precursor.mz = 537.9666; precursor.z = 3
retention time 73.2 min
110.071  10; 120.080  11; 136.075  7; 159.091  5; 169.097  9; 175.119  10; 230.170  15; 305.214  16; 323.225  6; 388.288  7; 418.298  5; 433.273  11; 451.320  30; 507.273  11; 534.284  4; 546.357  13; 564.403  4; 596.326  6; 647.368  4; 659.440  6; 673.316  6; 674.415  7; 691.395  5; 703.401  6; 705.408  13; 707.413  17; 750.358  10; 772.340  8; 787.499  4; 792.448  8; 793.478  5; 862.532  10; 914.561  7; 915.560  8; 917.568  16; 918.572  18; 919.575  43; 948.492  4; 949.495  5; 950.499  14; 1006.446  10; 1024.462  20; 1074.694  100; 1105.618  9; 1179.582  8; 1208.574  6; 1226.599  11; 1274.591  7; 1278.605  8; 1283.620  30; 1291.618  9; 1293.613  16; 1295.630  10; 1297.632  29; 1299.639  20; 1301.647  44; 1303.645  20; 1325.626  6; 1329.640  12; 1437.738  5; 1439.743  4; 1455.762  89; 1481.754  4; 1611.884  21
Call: [TMTpro]-SDQDYILK[TMTpro] with a sodium ion in place of a proton (+21.982 Da) (unlocalised) [0.40] or anything else [0.60]
Measured neutral mass: 1610.878 Da
Annotated peaks: 136.075 (imm(Y)); 305.214 (intact tag); 451.320 (y1+); 507.273 (b2+); 564.403 (y2+); 772.340 (b4+); 1105.618 (y6+); 1611.884 (parent+)

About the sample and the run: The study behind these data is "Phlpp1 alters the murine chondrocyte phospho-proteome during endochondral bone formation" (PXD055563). In terms of species, the sample is from Mus musculus. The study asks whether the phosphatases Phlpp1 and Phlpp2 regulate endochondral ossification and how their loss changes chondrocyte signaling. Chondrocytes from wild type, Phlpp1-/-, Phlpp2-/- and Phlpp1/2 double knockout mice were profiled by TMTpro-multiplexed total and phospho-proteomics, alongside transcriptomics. Recorded for this sample: material: chondrocytes; extract: total protein (unenriched); fraction: 12. Protease: trypsin. For these measurements the instrument was Orbitrap Fusion Lumos.